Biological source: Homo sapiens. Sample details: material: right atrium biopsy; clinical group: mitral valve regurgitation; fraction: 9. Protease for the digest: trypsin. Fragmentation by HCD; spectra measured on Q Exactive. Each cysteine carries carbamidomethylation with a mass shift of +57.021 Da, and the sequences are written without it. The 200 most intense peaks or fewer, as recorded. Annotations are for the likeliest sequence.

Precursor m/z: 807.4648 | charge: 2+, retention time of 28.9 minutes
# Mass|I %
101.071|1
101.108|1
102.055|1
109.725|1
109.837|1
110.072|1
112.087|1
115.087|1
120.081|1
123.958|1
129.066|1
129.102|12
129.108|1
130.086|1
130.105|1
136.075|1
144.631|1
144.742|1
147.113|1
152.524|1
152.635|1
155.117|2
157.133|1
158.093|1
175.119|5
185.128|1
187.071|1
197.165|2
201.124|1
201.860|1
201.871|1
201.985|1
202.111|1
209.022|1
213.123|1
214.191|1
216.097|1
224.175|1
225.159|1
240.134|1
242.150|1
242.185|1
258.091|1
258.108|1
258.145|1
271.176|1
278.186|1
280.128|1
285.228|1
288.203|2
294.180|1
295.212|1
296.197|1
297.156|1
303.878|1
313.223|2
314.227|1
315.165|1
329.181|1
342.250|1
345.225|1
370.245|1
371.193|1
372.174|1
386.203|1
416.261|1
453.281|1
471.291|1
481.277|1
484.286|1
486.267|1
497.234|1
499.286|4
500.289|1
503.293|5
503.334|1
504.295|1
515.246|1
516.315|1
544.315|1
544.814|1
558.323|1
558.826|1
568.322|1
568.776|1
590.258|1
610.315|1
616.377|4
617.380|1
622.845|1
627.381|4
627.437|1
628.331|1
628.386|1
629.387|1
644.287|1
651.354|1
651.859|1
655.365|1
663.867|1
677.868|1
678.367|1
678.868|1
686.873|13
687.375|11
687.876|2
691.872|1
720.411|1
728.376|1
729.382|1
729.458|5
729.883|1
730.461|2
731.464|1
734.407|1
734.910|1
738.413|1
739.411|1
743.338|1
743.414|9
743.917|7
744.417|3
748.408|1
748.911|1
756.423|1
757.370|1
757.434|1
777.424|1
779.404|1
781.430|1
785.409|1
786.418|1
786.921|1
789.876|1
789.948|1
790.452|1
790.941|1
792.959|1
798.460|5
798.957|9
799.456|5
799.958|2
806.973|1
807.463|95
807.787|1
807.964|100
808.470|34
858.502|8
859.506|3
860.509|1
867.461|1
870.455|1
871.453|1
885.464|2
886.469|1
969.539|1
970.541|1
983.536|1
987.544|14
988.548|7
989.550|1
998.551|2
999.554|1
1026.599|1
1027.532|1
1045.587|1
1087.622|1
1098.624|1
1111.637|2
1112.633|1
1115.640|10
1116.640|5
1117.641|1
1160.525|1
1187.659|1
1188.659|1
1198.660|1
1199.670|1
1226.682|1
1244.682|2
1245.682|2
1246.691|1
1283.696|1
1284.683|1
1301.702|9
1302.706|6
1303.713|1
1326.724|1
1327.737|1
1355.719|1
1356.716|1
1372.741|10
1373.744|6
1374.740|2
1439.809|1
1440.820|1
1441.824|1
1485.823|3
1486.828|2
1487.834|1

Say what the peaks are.
mz,ion
101.071,imm(Q)
101.108,a(1)+
102.055,imm(E)
112.087,imm(R-NH3)
129.066,int AG
157.133,int LA-CO
158.093,y(1)-NH3+
175.119,y(1)+
185.128,int LA
187.071,int GE
201.124,int LS
214.191,a(2)+
216.097,int SQ
224.175,b(2)-H2O+
225.159,b(2)-NH3+
240.134,int EK-H2O
242.150,int QI
242.185,b(2)+
258.108,int AGE
258.145,int EK
271.176,y(2)-NH3+
285.228,a(3)+
288.203,y(2)+
295.212,b(3)-H2O+
296.197,b(3)-NH3+
297.156,int GEK-H2O
313.223,b(3)+
314.227,b(3)+ M+1
315.165,int GEK
329.181,int LSQ
342.250,a(4)+
370.245,b(4)+
371.193,int LAGE
372.174,int EEL
386.203,int AGEK
416.261,y(3)+
471.291,a(5)+
481.277,b(5)-H2O+
486.267,y(4)-NH3+
499.286,b(5)+
500.289,b(5)+ M+1
503.293,y(4)+
504.295,y(4)+ M+1
558.323,y(9)++
558.826,y(9)++ M+1
616.377,y(5)+
617.380,y(5)+ M+1
622.845,y(10)++
627.381,b(6)+
628.386,b(6)+ M+1
629.387,b(6)+ M+2
651.354,y(11)++
651.859,y(11)++ M+1
663.867,b(12)++
677.868,y(12)-H2O++
678.367,y(12)-H2O++ M+1
678.868,y(12)-H2O++ M+2
686.873,y(12)++
687.375,y(12)++ M+1
687.876,y(12)++ M+2
720.411,b(13)++
729.458,y(6)+
730.461,y(6)+ M+1
731.464,y(6)+ M+2
734.407,y(13)-H2O++
734.910,y(13)-H2O++ M+1
738.413,b(7)-H2O+
739.411,b(7)-H2O+ M+1
743.414,y(13)++
743.917,y(13)++ M+1
744.417,y(13)++ M+2
756.423,b(7)+
798.460,precursor-H2O++
798.957,precursor-NH3++
799.456,precursor-NH3++ M+1
799.958,precursor-NH3++ M+2
807.463,precursor++
807.964,precursor++ M+1
808.470,precursor++ M+2
858.502,y(7)+
859.506,y(7)+ M+1
860.509,y(7)+ M+2
867.461,b(8)-H2O+
885.464,b(8)+
886.469,b(8)+ M+1
969.539,y(8)-H2O+
970.541,y(8)-H2O+ M+1
987.544,y(8)+
988.548,y(8)+ M+1
989.550,y(8)+ M+2
998.551,b(9)+
999.554,b(9)+ M+1
1111.637,b(10)+
1112.633,b(10)+ M+1
1115.640,y(9)+
1116.640,y(9)+ M+1
1117.641,y(9)+ M+2
1198.660,b(11)+
1199.670,b(11)+ M+1
1226.682,y(10)-H2O+
1244.682,y(10)+
1245.682,y(10)+ M+1
1246.691,y(10)+ M+2
1283.696,y(11)-H2O+
1284.683,y(11)-NH3+
1301.702,y(11)+
1302.706,y(11)+ M+1
1303.713,y(11)+ M+2
1326.724,b(12)+
1327.737,b(12)+ M+1
1355.719,y(12)-NH3+
1356.716,y(12)-NH3+ M+1
1372.741,y(12)+
1373.744,y(12)+ M+1
1374.740,y(12)+ M+2
1439.809,b(13)+
1440.820,b(13)+ M+1
1441.824,b(13)+ M+2
1485.823,y(13)+
1486.828,y(13)+ M+1
1487.834,y(13)+ M+2

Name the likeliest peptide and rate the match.
KLAGEKEELLSQIR
Reliability: near certain, 99%

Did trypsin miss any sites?
2 missed: after K1 and K6.

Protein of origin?
Leucine-rich repeat flightless-interacting protein 2 (LRRFIP2, Q9Y608), residues 572 to 585.

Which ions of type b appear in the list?
b2, b3, b4, b5, b6, b7, b8, b9, b10, b11, b12 and b13.